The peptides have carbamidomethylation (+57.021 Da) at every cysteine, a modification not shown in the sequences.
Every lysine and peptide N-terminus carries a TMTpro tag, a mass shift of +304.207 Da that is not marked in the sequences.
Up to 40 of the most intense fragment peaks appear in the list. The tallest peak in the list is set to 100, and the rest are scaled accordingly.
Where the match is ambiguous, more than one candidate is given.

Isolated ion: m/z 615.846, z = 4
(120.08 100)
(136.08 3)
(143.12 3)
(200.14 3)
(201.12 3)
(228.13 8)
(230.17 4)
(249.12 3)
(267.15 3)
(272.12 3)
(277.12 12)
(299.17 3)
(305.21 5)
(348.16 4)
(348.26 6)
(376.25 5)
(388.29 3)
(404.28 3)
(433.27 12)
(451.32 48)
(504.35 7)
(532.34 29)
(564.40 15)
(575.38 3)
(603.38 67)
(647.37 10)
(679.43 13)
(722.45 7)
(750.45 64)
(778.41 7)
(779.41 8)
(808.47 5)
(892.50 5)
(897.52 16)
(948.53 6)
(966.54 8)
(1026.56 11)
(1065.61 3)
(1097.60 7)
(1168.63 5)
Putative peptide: AGVAFFEAAVQVGTEDLK (near certain)
Molecular formula: C100[13C]14H180N22[15N]4O33
Share of listed intensity explained: 91%
Bonds covered: 15 of 17
Species: Rattus norvegicus
Observed mass: 2459.355 Da
Ions assigned: 451.32 is y1; 564.40 is y2; 679.43 is y3; 808.47 is y4; 966.54 is y6; 1065.61 is y7; 376.25 is b1; 433.27 is b2; 532.34 is b3; 603.38 is b4; 750.45 is b5; 897.52 is b6; 1026.56 is b7; 1097.60 is b8; 1168.63 is b9; 892.50 is y5-NH3; 948.53 is y6-H2O; 348.26 is a1; 504.35 is a3; 575.38 is a4; 722.45 is a5; 200.14 is VQ-CO internal; 228.13 is VQ internal; 249.12 is FE-CO internal; 272.12 is EAA internal; 277.12 is FE internal; 299.17 is AVQ internal; 348.16 is FEA internal; 120.08 is F immonium; 305.21 is whole tag

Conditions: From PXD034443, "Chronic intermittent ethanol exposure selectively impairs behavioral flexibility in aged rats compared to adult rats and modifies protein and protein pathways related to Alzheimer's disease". The sample derives from Rattus norvegicus. Sample conditions: material: hippocampus; time: aged (70 weeks old at start); tmt mix: ethanol gavage and water gavage rats; fraction: 6. Proteolysis: trypsin. MS/MS acquired on Q Exactive HF.